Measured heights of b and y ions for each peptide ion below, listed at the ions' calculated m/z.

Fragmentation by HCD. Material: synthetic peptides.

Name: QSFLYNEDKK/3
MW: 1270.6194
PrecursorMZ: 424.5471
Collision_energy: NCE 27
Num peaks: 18
138.108 104 y2++
147.113 208 y1+
195.621 21 y3++
216.098 104 b2+
275.208 500 y2+
317.164 146 y5++
363.166 187 b3+
390.235 187 y3+
398.695 916 y6++
455.237 583 y7++
476.250 83 b4+
519.277 416 y4+
528.772 291 y8++
563.264 104 b9++
572.288 125 y9++
633.320 999 y5+
796.384 728 y6+
909.468 166 y7+

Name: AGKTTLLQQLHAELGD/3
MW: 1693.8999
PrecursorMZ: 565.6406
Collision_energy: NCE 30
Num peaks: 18
134.045 899 y1+
191.066 719 y2+
257.161 90 b3+
304.150 90 y3+
343.216 40 b7++
358.208 70 b4+
407.245 50 b8++
459.256 60 b5+
572.340 400 b6+
596.346 170 b11++
631.864 160 b12++
641.289 60 y6+
685.424 230 b7+
696.386 999 b13++
752.928 280 b14++
781.438 220 b15++
882.432 60 y8+
1054.625 80 b10+

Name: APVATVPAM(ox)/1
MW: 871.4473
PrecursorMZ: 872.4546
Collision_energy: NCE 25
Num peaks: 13
166.053 34 y1+
169.097 23 b2+
237.090 23 y2+
268.166 136 b3+
334.143 999 y3+
339.203 79 b4+
433.212 125 y4+
440.250 170 b5+
534.259 34 y5+
539.319 783 b6+
605.296 34 y6+
636.372 11 b7+
707.409 45 b8+

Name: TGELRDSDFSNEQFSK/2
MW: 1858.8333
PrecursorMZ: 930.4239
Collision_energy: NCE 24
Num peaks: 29
147.113 113 y1+
234.145 377 y2+
288.119 57 b3+
381.213 434 y3+
509.272 245 y4+
557.304 113 b5+
638.314 94 y5+
672.331 245 b6+
676.292 189 b12++
740.321 264 b13++
752.357 75 y6+
786.868 999 y13++
813.855 264 b14++
839.389 132 y7+
851.389 57 y14++
857.371 207 b15++
874.390 942 b8+
879.900 75 y15++
986.458 773 y8+
1021.458 226 b9+
1108.491 132 b10+
1188.517 226 y10+
1222.533 170 b11+
1303.544 75 y11+
1351.576 471 b12+
1459.645 57 y12+
1479.635 396 b13+
1626.703 377 b14+
1713.735 189 b15+

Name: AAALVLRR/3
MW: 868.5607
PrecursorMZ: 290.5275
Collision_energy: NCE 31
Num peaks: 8
143.081 330 b2+
175.119 769 y1+
272.190 170 y4++
328.732 549 y5++
364.250 999 y6++
399.769 609 y7++
444.304 190 y3+
543.373 220 y4+

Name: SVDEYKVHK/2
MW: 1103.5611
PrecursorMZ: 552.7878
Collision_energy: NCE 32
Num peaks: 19
147.113 999 y1+
187.108 666 b2+
284.172 322 y2+
302.135 140 b3+
337.703 21 y5++
383.240 161 y3+
402.224 129 y6++
411.206 32 b7++
431.177 97 b4+
459.738 344 y7++
479.735 43 b8++
509.272 107 y8++
511.335 129 y4+
594.241 43 b5+
674.398 258 y5+
722.336 11 b6+
803.441 311 y6+
821.404 86 b7+
918.468 741 y7+

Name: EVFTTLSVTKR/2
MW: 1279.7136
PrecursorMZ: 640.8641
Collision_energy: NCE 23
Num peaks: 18
175.119 60 y1+
229.118 260 b2+
303.214 20 y2+
376.187 100 b3+
402.751 30 y7++
404.262 80 y3+
453.274 130 y8++
477.234 70 b4+
503.330 80 y4+
526.809 999 y9++
576.343 110 y10++
578.282 30 b5+
590.362 310 y5+
691.366 30 b6+
703.446 210 y6+
804.494 200 y7+
905.541 220 y8+
1052.610 220 y9+

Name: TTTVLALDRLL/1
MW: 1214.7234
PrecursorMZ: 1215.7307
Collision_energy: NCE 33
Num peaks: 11
203.103 40 b2+
304.150 60 b3+
401.287 999 y3+
403.219 130 b4+
516.314 130 y4+
587.340 100 b6+
629.398 50 y5+
700.435 80 y6+
971.552 330 b9+
1013.635 40 y9+
1084.636 70 b10+

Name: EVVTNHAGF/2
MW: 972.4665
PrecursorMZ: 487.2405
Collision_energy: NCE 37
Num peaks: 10
166.086 539 y1+
223.108 170 y2+
229.118 559 b2+
294.145 20 y3+
323.651 30 y6++
431.204 949 y4+
545.247 410 y5+
646.294 999 y6+
745.363 460 y7+
844.431 40 y8+

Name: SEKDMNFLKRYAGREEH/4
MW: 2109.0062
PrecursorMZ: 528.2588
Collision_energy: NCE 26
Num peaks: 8
156.077 200 y1+
217.082 200 b2+
550.944 200 y13+++
573.294 100 y9++
589.286 500 y14+++
629.836 200 y10++
631.984 999 y15+++
652.320 100 b16+++